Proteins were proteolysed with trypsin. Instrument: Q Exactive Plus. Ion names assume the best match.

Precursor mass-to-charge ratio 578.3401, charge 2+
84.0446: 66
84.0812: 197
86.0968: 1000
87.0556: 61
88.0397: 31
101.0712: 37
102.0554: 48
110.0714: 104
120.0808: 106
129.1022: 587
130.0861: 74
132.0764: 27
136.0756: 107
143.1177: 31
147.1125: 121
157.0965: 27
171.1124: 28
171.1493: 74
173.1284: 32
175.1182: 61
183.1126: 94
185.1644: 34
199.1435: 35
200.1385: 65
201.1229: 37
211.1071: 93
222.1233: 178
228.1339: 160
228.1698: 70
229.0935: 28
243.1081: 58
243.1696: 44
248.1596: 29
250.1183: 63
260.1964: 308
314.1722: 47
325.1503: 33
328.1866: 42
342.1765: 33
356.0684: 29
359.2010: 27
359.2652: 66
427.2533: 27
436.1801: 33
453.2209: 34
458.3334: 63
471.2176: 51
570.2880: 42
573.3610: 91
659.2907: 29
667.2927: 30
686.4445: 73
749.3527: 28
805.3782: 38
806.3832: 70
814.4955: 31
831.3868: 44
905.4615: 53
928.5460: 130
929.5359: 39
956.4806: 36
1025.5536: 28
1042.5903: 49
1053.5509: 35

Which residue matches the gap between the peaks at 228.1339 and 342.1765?
The gap is 114.0426, which matches asparagine (N), residue mass 114.0429.

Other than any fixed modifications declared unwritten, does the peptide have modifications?
No, none.

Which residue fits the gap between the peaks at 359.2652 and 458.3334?
A residue mass of 99.0684, that of valine (V), matches the observed gap of 99.0682.

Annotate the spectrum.
260.20 y2
359.27 y3
458.33 y4
573.36 y5
686.44 y6
814.50 y7
928.55 y8
1042.59 y9
228.13 b2
342.18 b3
243.17 y2-NH3
1025.55 y9-NH3
211.11 b2-NH3
325.15 b3-NH3
200.14 a2
171.15 int VV-CO
199.14 int VV
228.17 int VK
229.09 int NN
243.11 int NQ
314.17 int DVV
328.19 int LDV
427.25 int LDVV
471.22 int NQLD
84.04 Imm-Q-NH3
84.08 Imm-K-NH3
86.10 Imm-L/I
87.06 Imm-N
88.04 Imm-D
101.07 Imm-Q

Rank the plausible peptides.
{"LNNQLDVVKL": 0.99}

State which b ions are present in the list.
b2 and b3.

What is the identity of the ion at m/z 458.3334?
The annotation at m/z 458.3334 is y4, which stands for the last 4 residues (VVKL), charge 1+.

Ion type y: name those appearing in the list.
y2, y3, y4, y5, y6, y7, y8 and y9.